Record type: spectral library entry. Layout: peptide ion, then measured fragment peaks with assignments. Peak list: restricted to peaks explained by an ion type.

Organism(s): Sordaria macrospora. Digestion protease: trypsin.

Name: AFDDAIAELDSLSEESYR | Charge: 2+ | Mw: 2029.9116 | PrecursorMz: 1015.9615
m/z	Abund [%]	Annotation
175.119	3	y1
185.129	2	internal AI
187.072	2	internal DA
191.118	6	a2
219.113	4	b2
256.167	2	internal AIA
259.093	2	internal EE
300.155	4	internal DAI
302.098	8	internal DDA
334.141	4	b3
338.184	2	y2
371.193	2	internal DAIA
378.128	5	internal FDD
415.183	4	internal DDAI
425.214	5	y3
431.155	4	b4-H2O
449.166	9	b4
492.209	6	a5
502.193	6	b5-H2O
520.204	18	b5
554.258	6	y4
605.290	4	a6
615.277	2	b6-H2O
633.289	5	b6
683.302	4	y5
686.310	2	b7-H2O
704.329	2	b7
770.332	17	y6
833.362	3	b8
883.415	6	y7
970.447	28	y8
1067.472	2	y9-H2O
1085.475	34	y9
1198.559	37	y10
1309.582	5	y11-H2O
1327.600	36	y11
1380.628	5	y12-H2O
1398.636	100	y12
1511.723	21	y13
1697.787	2	y15
1812.802	2	y16
Probability correct: 0.99

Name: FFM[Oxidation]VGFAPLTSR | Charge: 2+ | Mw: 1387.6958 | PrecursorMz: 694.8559
m/z	Abund [%]	Annotation
120.081	24	imm(F)
175.119	4	y1
219.116	17	internal M[Oxidation]V-CO
247.110	8	internal M[Oxidation]V
262.150	2	y2
267.150	21	a2
295.111	5	internal FM[Oxidation]
295.144	11	b2
304.132	3	internal M[Oxidation]VG
346.173	1	y3-NH3
363.200	3	y3
378.181	8	b3-CH4SO
394.178	2	internal FM[Oxidation]V
424.170	3	b3-H2O
442.180	26	b3
451.201	1	internal FM[Oxidation]VG
534.271	2	b5-CH4SO
556.306	5	y5-NH3
573.335	29	y5
644.372	27	y6
681.339	1	b6-CH4SO
791.441	28	y7
830.452	1	y8-H2O
848.461	100	y8
947.528	54	y9
1030.572	15	y10-CH4SO
1094.570	10	y10
Probability correct: 0.99